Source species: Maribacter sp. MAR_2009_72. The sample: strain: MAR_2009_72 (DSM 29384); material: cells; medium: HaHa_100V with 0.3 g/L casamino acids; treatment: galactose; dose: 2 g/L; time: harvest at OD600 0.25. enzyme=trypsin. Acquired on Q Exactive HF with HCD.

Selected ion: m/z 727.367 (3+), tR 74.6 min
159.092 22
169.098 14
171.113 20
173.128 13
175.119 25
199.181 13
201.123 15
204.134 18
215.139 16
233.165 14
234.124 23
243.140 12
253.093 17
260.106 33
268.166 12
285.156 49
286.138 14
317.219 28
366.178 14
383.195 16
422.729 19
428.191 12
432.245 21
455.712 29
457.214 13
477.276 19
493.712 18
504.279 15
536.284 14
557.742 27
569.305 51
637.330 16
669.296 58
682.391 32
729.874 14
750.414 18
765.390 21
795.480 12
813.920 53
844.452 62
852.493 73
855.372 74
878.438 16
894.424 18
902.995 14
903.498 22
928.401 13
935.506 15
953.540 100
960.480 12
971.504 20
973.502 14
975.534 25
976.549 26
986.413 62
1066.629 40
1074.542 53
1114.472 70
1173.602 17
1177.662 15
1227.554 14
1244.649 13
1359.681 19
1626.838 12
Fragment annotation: 204.13 y2; 317.22 y3; 432.25 y4; 569.31 y5; 285.16 y5^2; 682.39 y6; 795.48 y7; 852.49 y8; 953.54 y9; 477.28 y9^2; 1066.63 y10; 1626.84 y14; 813.92 y14^2; 457.21 b4; 669.30 b6; 855.37 b7; 428.19 b7^2; 986.41 b8; 493.71 b8^2; 1114.47 b9; 557.74 b9^2; 1227.55 b10; 1177.66 y11-NH3; 171.11 GL internal; 215.14 LT internal; 253.09 HD internal; 260.11 MQ internal; 286.14 DLG internal; 366.18 IHD internal; 159.09 immonium W
Shortlist:
1) ADNRPDWMQLTGLIHDLGK 99%
Mods: none
Matched intensity: 60%
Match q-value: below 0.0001
From protein: Myo-inositol oxygenase (CJ263_14555, A0A223V7S6)
Stretches of unproven order: A1-R4, G18-K19